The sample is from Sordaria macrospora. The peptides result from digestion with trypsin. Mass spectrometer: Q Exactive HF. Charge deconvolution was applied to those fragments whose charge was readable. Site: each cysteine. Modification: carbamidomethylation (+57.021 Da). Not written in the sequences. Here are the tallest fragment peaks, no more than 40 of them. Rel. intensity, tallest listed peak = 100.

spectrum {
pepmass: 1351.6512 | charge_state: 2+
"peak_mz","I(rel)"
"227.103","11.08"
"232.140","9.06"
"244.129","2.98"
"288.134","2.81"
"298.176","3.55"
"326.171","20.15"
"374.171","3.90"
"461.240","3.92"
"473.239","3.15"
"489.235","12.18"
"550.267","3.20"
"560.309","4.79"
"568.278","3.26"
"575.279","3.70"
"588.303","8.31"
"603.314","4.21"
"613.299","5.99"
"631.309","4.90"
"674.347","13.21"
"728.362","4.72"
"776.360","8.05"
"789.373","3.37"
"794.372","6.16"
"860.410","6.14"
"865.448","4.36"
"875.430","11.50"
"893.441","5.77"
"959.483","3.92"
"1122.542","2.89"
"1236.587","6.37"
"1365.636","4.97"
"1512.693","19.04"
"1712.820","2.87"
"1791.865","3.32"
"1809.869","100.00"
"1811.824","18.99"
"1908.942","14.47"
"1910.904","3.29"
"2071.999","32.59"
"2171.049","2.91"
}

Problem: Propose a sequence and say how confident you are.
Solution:
* GTFPEVYVPTVFENYVADVEVDGR (confidence 0.99)

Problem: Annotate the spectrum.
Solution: 227.10 int(PE); 232.14 y2; 288.13 b3-18; 298.18 int(VPT); 326.17 int(PEV); 374.17 int(FPE); 461.24 int(YVPT); 473.24 int(FPEV); 489.24 int(PEVY); 575.28 y5; 588.30 int(PEVYV); 603.31 a6; 613.30 b6-18; 631.31 b6; 674.35 y6; 776.36 b7-18; 789.37 y7; 794.37 b7; 860.41 y8; 865.45 a8; 875.43 b8-18; 893.44 b8; 959.48 y9; 1122.54 y10; 1236.59 y11; 1365.64 y12; 1512.69 y13; 1712.82 y15; 1791.87 y16-18; 1809.87 y16; 1908.94 y17; 2072.00 y18; 2171.05 y19

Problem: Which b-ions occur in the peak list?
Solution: b6, b7 and b8.

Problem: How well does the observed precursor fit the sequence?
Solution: Calculated m/z 1351.6529 implies an error of -1.2 ppm.

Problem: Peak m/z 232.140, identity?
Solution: The ion y2 accounts for m/z 232.140: the last 2 residues (GR), charge 1+.

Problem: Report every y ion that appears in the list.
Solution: y2, y5, y6, y7, y8, y9, y10, y11, y12, y13, y15, y16, y17, y18 and y19.